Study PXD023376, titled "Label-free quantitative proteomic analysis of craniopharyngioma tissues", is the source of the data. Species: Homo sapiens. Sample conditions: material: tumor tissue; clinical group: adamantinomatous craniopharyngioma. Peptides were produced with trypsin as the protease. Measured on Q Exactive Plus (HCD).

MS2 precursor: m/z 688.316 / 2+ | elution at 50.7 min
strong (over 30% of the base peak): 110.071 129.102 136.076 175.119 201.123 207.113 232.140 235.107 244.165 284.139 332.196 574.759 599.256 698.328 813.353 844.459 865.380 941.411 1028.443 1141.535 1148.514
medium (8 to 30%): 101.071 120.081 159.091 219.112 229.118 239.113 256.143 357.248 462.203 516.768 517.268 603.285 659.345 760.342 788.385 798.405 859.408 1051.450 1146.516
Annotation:
m/z 136.076: immonium Y
m/z 235.107: b2
m/z 1028.443: y8
m/z 207.113: a2
m/z 698.328: y5
m/z 175.119: y1
m/z 813.353: y6
m/z 941.411: y7
m/z 1141.535: y9
m/z 599.256: y4
m/z 201.123: LS internal
m/z 760.342: b7-NH3
m/z 101.071: immonium Q
m/z 462.203: y7-H2O++
Candidates, best first:
1. YALSQDVC(cam)TYR	very strong
Modifications: carbamidomethylation on C8
Molecular formula: C59H90N16O20S
Explained intensity: 46%
Backbone bonds with an ion: 7 of 10
Source protein: Thyrotropin subunit beta (TSHB, P01222)
Species: Homo sapiens
Stretches of unproven order: Y1-A2, C8-Y10